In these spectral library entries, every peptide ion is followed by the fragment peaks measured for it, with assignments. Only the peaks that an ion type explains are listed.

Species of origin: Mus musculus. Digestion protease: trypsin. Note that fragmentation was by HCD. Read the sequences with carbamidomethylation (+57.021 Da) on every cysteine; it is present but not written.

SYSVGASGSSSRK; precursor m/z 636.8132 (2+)
129.102 117 y1-H2O
130.087 27 y1-NH3
136.076 118 Imm-Y
147.113 59 y1
157.097 22 VG internal
159.113 190 SV-CO internal
169.097 20 SV-H2O internal
187.108 79 SV internal
223.108 884 a2
228.135 19 VGA internal
244.129 82 SVG internal
251.103 381 b2
320.124 472 b3-H2O
338.135 227 b3
390.204 40 y8++
390.246 22 y3
409.710 15 y9-H2O++
418.715 75 y9++
419.192 20 b4-H2O
460.248 16 y4-NH3
468.248 60 y10++
477.278 26 y4
502.759 17 y11-H2O++
511.765 25 y11++
564.312 49 y5
593.298 16 y12++
604.306 15 y6-NH3
621.331 187 y6
691.339 23 y7-NH3
708.365 200 y7
779.401 206 y8
818.410 60 y9-H2O
819.396 91 y9-NH3
836.422 999 y9
935.491 177 y10
1004.512 26 y11-H2O
1005.497 19 y11-NH3
1022.523 308 y11
Match probability: 99%

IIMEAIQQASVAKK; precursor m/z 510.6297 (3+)
101.071 181 Imm-Q
102.055 88 Imm-E
104.053 191 Imm-M
129.102 687 y1-H2O
130.086 225 y1-NH3
147.113 302 y1
199.181 999 a2
227.175 251 b2
275.208 126 y2
314.171 69 EAI internal
332.127 586 MEA internal
346.245 186 y3
374.174 64 IME internal
421.247 71 y8-H2O++
421.740 84 y8-NH3++
445.211 135 IMEA internal
445.313 62 y4
532.346 174 y5
558.296 59 b5
603.383 186 y6
714.417 105 y7-NH3
731.441 165 y7
842.473 228 y8-NH3
859.499 227 y8
972.584 112 y9
1043.621 127 y10
Match probability: 99%

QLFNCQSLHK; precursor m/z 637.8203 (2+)
101.071 143 a1
110.072 806 Imm-H
120.081 999 Imm-F
129.102 386 y1-H2O
130.086 234 y1-NH3
133.043 84 Imm-C(cam)
147.113 279 y1
173.129 56 SL-CO internal
201.124 33 SL internal
214.155 504 a2
224.139 206 b2-H2O
225.123 77 b2-NH3
242.150 97 b2
251.150 71 LH internal
262.119 126 FN internal
266.161 267 y2-H2O
275.080 65 NC internal
284.172 362 y2
289.097 56 CQ internal
338.183 71 SLH internal
372.192 59 b3-NH3
389.219 70 b3
397.255 52 y3
403.139 30 NCQ internal
422.150 30 FNC internal
484.286 149 y4
612.346 54 y5
628.813 56 parent-H2O++
646.266 57 b5-NH3
772.377 184 y6
773.336 31 b6-H2O
860.369 119 b7-H2O
869.390 82 y7-NH3
886.420 208 y7
973.459 83 b8-H2O
1033.488 258 y8
Match probability: 99%

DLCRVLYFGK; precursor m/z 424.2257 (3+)
112.087 57 Imm-R-NH3
120.081 625 Imm-F
129.103 581 y1-H2O
130.087 403 y1-NH3
133.043 45 Imm-C(cam)
136.076 574 Imm-Y
147.113 359 y1
186.124 147 y2-H2O
187.108 86 y2-NH3
201.124 999 a2
204.135 491 y2
229.119 26 b2
277.156 37 LY internal
317.139 79 CR internal
351.203 281 y3
416.207 25 CRV internal
514.268 145 y4
521.780 121 y8++
529.294 138 LCRV internal
545.251 142 b4
616.323 51 a5
627.352 27 y5
644.320 56 b5
Match probability: 99%